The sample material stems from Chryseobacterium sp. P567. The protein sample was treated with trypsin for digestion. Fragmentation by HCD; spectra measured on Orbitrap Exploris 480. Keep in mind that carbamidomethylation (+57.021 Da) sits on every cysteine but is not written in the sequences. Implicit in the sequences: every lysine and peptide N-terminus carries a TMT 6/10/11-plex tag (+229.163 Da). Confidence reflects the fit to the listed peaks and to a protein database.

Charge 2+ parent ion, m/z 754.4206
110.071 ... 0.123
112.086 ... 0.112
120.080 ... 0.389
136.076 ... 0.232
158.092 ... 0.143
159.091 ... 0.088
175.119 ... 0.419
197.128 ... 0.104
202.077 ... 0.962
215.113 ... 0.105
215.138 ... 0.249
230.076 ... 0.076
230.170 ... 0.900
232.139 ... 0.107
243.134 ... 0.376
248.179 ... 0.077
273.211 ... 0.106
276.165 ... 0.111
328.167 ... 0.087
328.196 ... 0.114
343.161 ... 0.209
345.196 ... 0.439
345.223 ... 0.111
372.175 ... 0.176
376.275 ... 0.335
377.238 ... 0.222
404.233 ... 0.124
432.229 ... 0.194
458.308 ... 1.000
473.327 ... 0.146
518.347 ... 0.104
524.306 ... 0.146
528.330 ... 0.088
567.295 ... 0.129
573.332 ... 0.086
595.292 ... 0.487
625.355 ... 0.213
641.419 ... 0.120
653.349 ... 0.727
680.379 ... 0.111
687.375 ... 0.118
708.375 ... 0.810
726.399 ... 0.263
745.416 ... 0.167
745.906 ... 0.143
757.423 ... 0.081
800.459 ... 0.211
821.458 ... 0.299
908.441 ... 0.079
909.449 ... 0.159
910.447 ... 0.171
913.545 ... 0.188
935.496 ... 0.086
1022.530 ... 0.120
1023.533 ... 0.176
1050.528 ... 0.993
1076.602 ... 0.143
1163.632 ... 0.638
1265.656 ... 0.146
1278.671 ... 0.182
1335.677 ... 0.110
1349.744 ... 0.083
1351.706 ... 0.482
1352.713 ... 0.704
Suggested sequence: N[+0.9840]SYIINDILGR 0.99
Modifications: deamidation on N1 | Calculated mass: 1506.8245 Da | Intensity explained: 50% | Protein match: Alcaligin biosynthesis protein (EU348_10540, A0A411DMM4) | Residues the ladder does not order: none
Explained peaks: imm R-NH3 = 112.086 | imm Y = 136.076 | y1-NH3 = 158.092 | y1 = 175.119 | y2-NH3 = 215.113 | int ND = 230.076 | intact tag = 230.170 | y2 = 232.139 | y3-NH3 = 328.196 | int IND = 343.161 | b1 = 345.196 | y3 = 345.223 | a2 = 404.233 | b2 = 432.229 | y4 = 458.308 | a3 = 567.295 | y5 = 573.332 | b3 = 595.292 | a4 = 680.379 | y6 = 687.375 | b4 = 708.375 | precursor-H2O 2+ = 745.416 | precursor-NH3 2+ = 745.906 | y7 = 800.459 | b5 = 821.458 | y8 = 913.545 | b6 = 935.496 | a7 = 1022.530 | b7 = 1050.528 | y9 = 1076.602